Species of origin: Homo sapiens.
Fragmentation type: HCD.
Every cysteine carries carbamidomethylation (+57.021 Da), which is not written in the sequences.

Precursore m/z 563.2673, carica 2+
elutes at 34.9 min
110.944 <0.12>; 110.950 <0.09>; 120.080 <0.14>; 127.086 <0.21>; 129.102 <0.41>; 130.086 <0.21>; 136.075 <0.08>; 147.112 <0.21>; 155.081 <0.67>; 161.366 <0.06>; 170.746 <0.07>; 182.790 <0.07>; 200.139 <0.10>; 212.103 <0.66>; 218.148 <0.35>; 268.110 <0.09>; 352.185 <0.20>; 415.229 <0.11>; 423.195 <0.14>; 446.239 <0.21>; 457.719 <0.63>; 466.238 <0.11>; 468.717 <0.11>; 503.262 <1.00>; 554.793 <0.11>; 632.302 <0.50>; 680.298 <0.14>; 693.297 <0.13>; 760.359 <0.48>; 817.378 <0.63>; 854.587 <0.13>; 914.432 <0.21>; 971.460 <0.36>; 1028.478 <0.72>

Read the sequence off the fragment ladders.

For precursor m/z 563.2673 and charge 2+: neutral mass 1124.520 Da.

y series, reading in from the C-terminus, initial value water plus a proton (19.018):
y1 147.112: +128.094 = K
y2 218.148: +71.036 = A
y4 446.239: +228.091 = a gap that fits M + P, or N + N (order open)
y5 503.262: +57.023 = G
y6 632.302: +129.040 = E
y 760.359: +128.057 = a gap that fits Q, or A + G (order open)
y 817.378: +57.019 = G
y 914.432: +97.054 = P
y 971.460: +57.028 = G
y 1028.478: +57.018 = G
Difference between MH+ and the last y ion: 97.05 = P

b series, read from the N-terminus, beginning at a proton (1.007):
b2 155.081: +154.074 = a gap that fits G + P (order open)
b3 212.103: +57.022 = G
b 423.195: +211.092 = a gap that fits N + P (order open)
b 680.298: +257.103 = a gap that fits A + W, or C(+57.02) + P, or E + Q (order open)

Given the precursor mass, the b ion at 423.195 and the y ion at 760.359 break bonds that are 57.02 apart: G
Given the precursor mass, the b ion at 423.195 and the y ion at 632.302 break bonds that are 71.04 apart: A

Putting the steps together: PGGPGGAEG[228.091]AK. This is not a full sequence.

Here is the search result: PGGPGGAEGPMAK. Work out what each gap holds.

228.091 Da is PM, whose residues add up to 228.093.
Whole peptide: calculated 1124.528 Da, measured 1124.520.

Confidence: 99%
Ion assignments:
* 147.112 = y1
* 218.148 = y2
* 446.239 = y4
* 503.262 = y5
* 632.302 = y6
* 760.359 = y8
* 817.378 = y9
* 914.432 = y10
* 457.719 = y10++
* 971.460 = y11
* 1028.478 = y12
* 155.081 = b2
* 212.103 = b3
* 423.195 = b6
* 680.298 = b9
* 129.102 = y1-H2O
* 130.086 = y1-NH3
* 200.139 = y2-H2O
* 127.086 = a2